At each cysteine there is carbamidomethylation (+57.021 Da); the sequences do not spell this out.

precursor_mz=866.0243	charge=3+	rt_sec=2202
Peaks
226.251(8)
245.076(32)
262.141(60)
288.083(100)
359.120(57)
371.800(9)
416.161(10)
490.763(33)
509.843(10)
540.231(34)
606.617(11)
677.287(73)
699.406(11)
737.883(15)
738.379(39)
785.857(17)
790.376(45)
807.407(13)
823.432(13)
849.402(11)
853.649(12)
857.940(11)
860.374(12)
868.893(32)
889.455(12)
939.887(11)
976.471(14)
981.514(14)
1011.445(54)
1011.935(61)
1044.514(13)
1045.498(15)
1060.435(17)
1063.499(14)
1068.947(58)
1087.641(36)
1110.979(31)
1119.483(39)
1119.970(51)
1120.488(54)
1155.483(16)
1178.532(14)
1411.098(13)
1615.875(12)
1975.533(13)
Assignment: (+43.01)-DEATDGGGDNKEGEDSSVIHYDDK (0.99)
PTMs: carbamylation on the N-terminus | Formula: C103H154N30O49 | Monoisotopic mass: 2595.0481 Da | Bond coverage: 12 of 23 | Organism: Homo sapiens | Measured neutral mass: 2595.051 Da | Order not shown by the fragments: D1-E2, G6-E14, Y21-D22, D23-K24
Fragment ions: b2 = 288.083, y5 = 677.287, y2 = 262.141, y20++ = 1068.947, b3 = 359.120, y19++ = 1011.445, y6 = 790.376, y21++ = 1119.483, y4 = 540.231, internal-ED = 245.076, y21-NH3++ = 1110.979, y20-NH3++ = 1060.435, y9-H2O = 1045.498, y9 = 1063.499, y10 = 1178.532, y8 = 976.471, y7 = 889.455

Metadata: Species sampled: Homo sapiens. Proteins were digested with trypsin. Fragmentation was carried out by HCD.